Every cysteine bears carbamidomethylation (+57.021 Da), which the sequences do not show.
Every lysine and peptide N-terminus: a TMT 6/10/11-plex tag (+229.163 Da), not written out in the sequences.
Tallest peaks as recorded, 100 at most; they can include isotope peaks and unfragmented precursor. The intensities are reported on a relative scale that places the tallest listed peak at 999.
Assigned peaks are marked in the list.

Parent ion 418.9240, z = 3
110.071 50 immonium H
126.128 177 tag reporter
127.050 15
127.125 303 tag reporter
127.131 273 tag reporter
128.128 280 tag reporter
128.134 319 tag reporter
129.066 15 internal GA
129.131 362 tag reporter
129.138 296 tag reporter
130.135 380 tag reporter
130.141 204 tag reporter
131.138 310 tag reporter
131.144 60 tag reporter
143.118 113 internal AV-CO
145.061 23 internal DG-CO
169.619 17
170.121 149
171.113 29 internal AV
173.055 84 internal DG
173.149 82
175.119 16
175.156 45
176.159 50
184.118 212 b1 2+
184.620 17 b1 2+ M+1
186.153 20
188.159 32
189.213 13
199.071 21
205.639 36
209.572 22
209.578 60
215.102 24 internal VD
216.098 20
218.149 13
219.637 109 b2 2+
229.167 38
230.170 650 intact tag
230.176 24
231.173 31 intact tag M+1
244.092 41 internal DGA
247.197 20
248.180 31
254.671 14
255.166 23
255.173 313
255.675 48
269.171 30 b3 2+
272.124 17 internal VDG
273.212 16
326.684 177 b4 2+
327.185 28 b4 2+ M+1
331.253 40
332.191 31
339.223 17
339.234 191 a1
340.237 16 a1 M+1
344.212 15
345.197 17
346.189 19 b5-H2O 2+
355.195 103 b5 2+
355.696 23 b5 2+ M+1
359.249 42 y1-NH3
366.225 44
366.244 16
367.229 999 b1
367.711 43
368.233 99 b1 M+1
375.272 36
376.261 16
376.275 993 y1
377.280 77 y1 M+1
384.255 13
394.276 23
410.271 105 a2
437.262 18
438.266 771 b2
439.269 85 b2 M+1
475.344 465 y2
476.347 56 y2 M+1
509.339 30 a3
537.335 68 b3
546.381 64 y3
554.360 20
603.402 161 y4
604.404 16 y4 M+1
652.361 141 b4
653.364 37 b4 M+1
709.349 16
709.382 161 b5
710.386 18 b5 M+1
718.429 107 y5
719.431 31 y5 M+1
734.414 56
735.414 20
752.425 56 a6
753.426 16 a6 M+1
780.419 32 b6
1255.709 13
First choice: HAVDGAVK
Certainty: very high, 99%
Also possible: nothing close
Mods: only the fixed ones | Elemental formula: C50[13C]8H97N13[15N]2O15 | Error: +0.3 ppm | Share of listed intensity explained: 86% | Bonds covered: 7 of 7 | Protein: Stalled ribosome sensor GCN1 (GCN1, Q92616) | Protein's organism: Homo sapiens | Neutral mass: 1253.750 Da | Order not fixed by the main ion series: none

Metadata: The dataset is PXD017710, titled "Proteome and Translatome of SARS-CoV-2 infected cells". Sampled organism(s): Homo sapiens. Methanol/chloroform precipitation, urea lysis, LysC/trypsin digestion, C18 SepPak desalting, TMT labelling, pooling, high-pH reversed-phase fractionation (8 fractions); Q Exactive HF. Recorded for this sample: run type: fraction series; material: cells; fraction: 3. The sample was digested using trypsin. Fragmentation was carried out by HCD, with Q Exactive HF as the instrument.